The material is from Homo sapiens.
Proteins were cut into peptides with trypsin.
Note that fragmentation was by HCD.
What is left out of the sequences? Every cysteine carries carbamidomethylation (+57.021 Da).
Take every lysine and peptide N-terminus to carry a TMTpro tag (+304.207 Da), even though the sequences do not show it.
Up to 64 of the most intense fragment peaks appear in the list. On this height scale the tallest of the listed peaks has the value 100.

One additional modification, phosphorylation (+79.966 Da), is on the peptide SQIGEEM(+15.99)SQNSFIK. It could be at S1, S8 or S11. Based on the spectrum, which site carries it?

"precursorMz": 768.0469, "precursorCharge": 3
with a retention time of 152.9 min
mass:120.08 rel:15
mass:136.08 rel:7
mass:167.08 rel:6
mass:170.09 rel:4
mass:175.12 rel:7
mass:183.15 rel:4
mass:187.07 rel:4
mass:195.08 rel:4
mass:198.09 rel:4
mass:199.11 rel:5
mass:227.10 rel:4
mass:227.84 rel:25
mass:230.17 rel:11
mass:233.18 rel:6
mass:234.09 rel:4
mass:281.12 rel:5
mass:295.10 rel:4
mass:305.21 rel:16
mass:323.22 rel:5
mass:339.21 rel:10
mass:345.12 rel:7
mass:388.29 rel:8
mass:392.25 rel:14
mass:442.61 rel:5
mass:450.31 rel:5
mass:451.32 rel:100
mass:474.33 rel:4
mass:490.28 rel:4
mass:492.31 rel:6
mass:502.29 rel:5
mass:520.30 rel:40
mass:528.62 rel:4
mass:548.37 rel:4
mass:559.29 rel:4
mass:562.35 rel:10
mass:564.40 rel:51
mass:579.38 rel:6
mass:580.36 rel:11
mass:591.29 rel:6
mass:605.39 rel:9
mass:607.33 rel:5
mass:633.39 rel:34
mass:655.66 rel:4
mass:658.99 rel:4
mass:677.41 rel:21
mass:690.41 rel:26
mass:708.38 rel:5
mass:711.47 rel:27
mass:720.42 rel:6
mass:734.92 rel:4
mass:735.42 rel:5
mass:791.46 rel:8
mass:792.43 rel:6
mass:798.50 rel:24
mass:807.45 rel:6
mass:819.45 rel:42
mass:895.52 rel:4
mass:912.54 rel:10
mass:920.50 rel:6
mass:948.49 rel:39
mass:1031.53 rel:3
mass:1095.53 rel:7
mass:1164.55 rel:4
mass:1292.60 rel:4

The location is S8: SQIGEEM(+15.99)S(+79.97)QNSFIK. Supporting ion data: y4 at 798.50 and y5 at 912.54. Fit: S8, not S11. Putting the modification on S8 matches b2 at 520.30, b5 at 819.45 and b6 at 948.49; putting it on S1 does not.

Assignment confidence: secure, 99%
Peak annotations:
m/z 120.08: F immonium
m/z 187.07: internal-GE
m/z 305.21: intact tag
m/z 392.25: b1
m/z 451.32: y1
m/z 492.31: a2
m/z 502.29: b2-18
m/z 520.30: b2
m/z 564.40: y2
m/z 605.39: a3
m/z 633.39: b3
m/z 690.41: b4
m/z 711.47: y3
m/z 791.46: a5
m/z 798.50: y4
m/z 819.45: b5
m/z 895.52: y5-17
m/z 912.54: y5
m/z 920.50: a6
m/z 948.49: b6
m/z 1031.53: b7-64
m/z 1095.53: b7
m/z 1164.55: b8-98
m/z 1292.60: b9-98